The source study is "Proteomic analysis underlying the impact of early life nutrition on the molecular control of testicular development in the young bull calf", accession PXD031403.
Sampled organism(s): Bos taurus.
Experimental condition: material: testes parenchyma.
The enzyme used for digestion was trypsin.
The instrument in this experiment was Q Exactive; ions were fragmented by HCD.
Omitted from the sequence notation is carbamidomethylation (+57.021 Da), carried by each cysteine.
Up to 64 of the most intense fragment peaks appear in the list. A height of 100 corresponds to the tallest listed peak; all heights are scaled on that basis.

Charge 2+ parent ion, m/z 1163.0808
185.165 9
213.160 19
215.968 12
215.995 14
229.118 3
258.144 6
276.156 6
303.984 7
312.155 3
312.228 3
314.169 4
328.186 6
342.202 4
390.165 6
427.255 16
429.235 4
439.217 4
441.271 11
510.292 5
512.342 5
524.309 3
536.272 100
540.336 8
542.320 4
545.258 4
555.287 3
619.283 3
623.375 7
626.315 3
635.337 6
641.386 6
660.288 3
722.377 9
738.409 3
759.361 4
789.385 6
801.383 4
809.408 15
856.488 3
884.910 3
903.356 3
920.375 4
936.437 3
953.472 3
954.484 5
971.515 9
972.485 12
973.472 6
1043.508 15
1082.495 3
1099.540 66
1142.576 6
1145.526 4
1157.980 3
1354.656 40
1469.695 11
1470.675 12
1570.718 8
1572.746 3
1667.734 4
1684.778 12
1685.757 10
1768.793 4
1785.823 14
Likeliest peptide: LVVDLTNTDPDVAYSSVPYEK - 99%
Formula: C104H161N23O37
Monoisotopic mass: 2324.1424 Da
Error: +2.0 ppm
Explained intensity: 65%
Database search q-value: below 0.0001
Protein: Leukotriene A-4 hydrolase (LTA4H, Q3SZH7)
Protein positions: 366-386
Taxon: Bos taurus
Precursor neutral mass: 2324.147 Da
Explained peaks:
- 276.156: y(2)
- 439.217: y(3)
- 536.272: y(4)
- 635.337: y(5)
- 722.377: y(6)
- 809.408: y(7)
- 972.485: y(8)
- 1043.508: y(9)
- 1142.576: y(10)
- 1354.656: y(12)
- 1469.695: y(13)
- 1570.718: y(14)
- 1684.778: y(15)
- 1785.823: y(16)
- 213.160: b(2)
- 312.228: b(3)
- 427.255: b(4)
- 540.336: b(5)
- 641.386: b(6)
- 856.488: b(8)
- 971.515: b(9)
- 258.144: y(2)-H2O
- 1667.734: y(15)-NH3
- 1768.793: y(16)-NH3
- 884.910: y(16)-NH3++
- 623.375: b(6)-H2O
- 738.409: b(7)-NH3
- 954.484: b(9)-NH3
- 185.165: a(2)
- 512.342: a(5)
- 229.118: DL internal
- 312.155: PDV internal
- 328.186: VDL internal
- 390.165: PYE internal
- 429.235: VDLT internal